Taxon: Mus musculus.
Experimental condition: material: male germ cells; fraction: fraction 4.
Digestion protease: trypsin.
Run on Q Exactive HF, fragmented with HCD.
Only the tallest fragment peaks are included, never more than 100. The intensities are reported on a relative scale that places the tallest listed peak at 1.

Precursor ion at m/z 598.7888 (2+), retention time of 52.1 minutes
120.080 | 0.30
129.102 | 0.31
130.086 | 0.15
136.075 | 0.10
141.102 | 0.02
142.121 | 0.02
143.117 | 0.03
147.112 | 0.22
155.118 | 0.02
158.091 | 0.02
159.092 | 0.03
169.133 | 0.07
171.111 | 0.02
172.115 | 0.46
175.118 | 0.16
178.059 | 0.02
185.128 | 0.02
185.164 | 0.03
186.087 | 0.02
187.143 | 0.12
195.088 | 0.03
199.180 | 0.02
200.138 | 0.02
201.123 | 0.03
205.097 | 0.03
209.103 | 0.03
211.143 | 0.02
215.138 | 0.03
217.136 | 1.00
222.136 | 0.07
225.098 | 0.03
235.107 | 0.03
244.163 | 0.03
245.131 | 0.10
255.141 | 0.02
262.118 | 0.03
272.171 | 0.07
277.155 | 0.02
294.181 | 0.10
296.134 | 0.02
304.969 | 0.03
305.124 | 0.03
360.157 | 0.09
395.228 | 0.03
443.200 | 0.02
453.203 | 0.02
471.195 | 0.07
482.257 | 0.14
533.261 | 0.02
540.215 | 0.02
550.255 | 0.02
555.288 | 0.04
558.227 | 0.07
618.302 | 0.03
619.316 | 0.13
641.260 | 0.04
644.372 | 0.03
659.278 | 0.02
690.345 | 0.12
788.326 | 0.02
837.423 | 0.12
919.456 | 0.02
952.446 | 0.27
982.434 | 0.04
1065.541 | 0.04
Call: MIDFAHSTFK
P(correct): 0.99
Close rivals: none
Calculated mass: 1195.5696 Da | Precursor error: -5.5 ppm | Intensity explained: 63% | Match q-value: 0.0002 | Protein: Inositol hexakisphosphate kinase 1 (Ip6k1, Q6PD10) | Protein's organism: Mus musculus | Observed mass: 1195.563 Da | Residues whose order the peaks leave open: none
Marked peaks:
imm F	120.080
y1-H2O	129.102
y1-NH3	130.086
y1	147.112
int(AH)	209.103
a2	217.136
int(HS)	225.098
b2	245.131
y2-NH3	277.155
y2	294.181
int(AHS)	296.134
b3	360.157
y3	395.228
b8-H2O²⁺	443.200
int(DFAH)	471.195
y4	482.257
y9²⁺	533.261
y5	619.316
y6	690.345
y7	837.423
y8	952.446
y9	1065.541